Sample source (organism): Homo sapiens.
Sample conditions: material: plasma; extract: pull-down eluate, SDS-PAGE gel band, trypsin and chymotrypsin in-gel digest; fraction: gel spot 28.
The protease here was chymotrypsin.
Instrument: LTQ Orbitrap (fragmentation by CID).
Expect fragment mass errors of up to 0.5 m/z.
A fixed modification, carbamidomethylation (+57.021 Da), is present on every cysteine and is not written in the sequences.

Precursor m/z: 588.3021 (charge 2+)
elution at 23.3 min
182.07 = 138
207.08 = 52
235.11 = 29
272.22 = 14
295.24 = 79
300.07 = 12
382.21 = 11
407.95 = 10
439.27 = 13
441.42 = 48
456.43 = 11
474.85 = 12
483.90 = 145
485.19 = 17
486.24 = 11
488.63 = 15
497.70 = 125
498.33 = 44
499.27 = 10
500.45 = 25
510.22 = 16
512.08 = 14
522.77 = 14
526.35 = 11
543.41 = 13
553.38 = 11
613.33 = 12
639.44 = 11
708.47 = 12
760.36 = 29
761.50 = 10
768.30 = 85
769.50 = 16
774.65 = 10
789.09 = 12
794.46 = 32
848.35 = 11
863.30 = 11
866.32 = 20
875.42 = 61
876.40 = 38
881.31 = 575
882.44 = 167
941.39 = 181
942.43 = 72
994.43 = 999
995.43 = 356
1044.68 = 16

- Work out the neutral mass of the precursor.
  That works out to 1174.590 Da: (m/z − 1.00728) × 2.

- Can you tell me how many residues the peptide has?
  9 residues long.

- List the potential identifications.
  SFFKEEIIY [0.99]

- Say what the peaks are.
  182.07 → y1
207.08 → a2
235.11 → b2
295.24 → y2
441.42 → b7(2+)
497.70 → b8(2+)
768.30 → b6
794.46 → y6
881.31 → b7
882.44 → b7 isotope
941.39 → y7
942.43 → y7 isotope
994.43 → b8
995.43 → b8 isotope